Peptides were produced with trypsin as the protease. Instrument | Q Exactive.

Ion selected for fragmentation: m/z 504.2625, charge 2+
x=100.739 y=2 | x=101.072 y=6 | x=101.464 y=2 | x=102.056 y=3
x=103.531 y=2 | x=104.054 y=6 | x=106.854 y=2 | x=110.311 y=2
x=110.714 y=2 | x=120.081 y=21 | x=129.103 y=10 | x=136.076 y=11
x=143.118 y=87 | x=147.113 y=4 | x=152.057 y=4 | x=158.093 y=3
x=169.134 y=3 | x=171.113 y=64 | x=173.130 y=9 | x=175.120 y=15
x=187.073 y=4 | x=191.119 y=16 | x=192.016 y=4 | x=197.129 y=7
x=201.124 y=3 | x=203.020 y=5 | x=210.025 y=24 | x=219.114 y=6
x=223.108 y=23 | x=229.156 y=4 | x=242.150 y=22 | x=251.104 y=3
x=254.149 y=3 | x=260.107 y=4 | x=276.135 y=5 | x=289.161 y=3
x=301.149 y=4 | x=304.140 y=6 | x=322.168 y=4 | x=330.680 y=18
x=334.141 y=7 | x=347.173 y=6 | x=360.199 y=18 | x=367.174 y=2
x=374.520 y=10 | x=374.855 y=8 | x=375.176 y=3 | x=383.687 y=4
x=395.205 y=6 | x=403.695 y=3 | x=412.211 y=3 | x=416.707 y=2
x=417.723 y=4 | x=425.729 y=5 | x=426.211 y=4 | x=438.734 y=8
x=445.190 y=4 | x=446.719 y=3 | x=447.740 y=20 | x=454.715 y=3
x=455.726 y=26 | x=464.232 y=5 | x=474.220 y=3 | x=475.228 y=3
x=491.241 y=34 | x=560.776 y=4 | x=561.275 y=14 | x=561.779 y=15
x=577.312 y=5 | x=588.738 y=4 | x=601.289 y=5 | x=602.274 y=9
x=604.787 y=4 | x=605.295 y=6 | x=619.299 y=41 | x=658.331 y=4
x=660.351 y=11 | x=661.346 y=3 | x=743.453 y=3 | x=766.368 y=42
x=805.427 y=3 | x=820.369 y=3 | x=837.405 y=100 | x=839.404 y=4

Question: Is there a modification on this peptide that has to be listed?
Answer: No.

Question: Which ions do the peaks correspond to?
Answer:
837.405  y7
143.118  a2
171.113  b2
766.368  y6
619.299  y5
491.241  y4
242.150  b3
120.081  immonium F
360.199  y3
191.119  internal-AF-CO
175.120  y1
602.274  y5-NH3
101.072  immonium Q
219.114  internal-AF
104.054  immonium M
347.173  internal-AFQ
276.135  internal-FQ
383.687  y6^2+
445.190  internal-QMGQ
260.107  internal-QM
375.176  y6-NH3^2+
158.093  y1-NH3

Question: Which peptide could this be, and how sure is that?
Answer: {"AVAFQMGQR": "confident"}